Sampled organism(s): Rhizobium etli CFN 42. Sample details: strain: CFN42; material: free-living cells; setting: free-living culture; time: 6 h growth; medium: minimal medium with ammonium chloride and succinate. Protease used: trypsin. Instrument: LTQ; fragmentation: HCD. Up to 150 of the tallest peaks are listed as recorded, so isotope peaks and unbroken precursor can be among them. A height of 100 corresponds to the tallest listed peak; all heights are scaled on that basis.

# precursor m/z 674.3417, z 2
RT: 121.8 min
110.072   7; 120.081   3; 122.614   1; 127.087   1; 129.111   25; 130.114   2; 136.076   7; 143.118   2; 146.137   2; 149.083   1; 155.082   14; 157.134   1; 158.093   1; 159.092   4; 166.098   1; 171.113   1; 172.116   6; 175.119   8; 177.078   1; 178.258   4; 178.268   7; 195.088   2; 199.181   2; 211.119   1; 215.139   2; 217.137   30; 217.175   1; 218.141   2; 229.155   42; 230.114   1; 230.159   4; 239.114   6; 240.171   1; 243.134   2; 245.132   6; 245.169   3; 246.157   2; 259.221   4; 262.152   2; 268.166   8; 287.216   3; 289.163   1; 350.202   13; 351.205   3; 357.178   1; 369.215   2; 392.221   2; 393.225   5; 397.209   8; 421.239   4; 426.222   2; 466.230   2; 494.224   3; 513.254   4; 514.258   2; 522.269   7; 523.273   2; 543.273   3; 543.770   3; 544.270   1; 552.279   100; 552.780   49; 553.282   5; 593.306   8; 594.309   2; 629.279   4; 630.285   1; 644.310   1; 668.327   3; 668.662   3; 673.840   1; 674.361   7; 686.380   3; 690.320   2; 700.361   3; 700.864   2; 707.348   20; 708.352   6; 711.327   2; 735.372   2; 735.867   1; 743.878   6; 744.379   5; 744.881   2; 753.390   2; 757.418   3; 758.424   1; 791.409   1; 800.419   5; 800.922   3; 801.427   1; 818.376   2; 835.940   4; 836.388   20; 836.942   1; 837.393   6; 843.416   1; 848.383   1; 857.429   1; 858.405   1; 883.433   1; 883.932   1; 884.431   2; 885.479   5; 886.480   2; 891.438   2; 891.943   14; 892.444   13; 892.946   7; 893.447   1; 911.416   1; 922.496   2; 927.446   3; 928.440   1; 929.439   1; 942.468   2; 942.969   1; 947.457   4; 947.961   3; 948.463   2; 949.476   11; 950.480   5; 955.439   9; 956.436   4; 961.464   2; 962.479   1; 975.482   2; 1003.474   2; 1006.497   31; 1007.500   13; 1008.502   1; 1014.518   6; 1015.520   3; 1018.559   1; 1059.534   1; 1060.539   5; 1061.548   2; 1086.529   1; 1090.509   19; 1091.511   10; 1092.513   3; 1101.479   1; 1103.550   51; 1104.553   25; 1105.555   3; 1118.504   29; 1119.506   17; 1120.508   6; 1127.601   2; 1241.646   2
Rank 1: MIPGLENAEFAR, 0.99
Formula: C59H94N16O18S; Calculated mass: 1346.6653 Da; Mass error: +2.7 ppm; Explained intensity: 51%; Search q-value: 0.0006; Source protein: Methylenetetrahydrofolate--tRNA-(uracil-5-)-methyltransferase TrmFO (trmFO, Q2K957); Precursor neutral mass: 1346.669 Da; Stretches of unproven order: M1-I2
Ion assignments: 120.081 = imm F, 127.087 = PG-28 internal, 143.118 = GL-28 internal, 155.082 = PG internal, 158.093 = y1-17, 171.113 = GL internal, 175.119 = y1, 215.139 = LE-28 internal, 217.137 = a2, 218.141 = a2 13C, 243.134 = LE internal, 245.132 = b2, 246.157 = y2, 268.166 = IPG internal, 357.178 = LEN internal, 393.225 = y3, 397.209 = PGLE internal, 522.269 = y4, 523.273 = y4 13C, 543.273 = y10-18^2, 543.770 = y10-17^2, 544.270 = y10-17^2 13C, 552.279 = y10^2, 552.780 = y10^2 13C, 553.282 = y10^2 13C2, 593.306 = y5, 594.309 = y5 13C, 690.320 = y6-17, 707.348 = y6, 708.352 = y6 13C, 818.376 = y7-18, 836.388 = y7, 837.393 = y7 13C, 949.476 = y8, 950.480 = y8 13C, 1006.497 = y9, 1007.500 = y9 13C, 1008.502 = y9 13C2, 1086.529 = y10-17, 1103.550 = y10, 1104.553 = y10 13C, 1105.555 = y10 13C2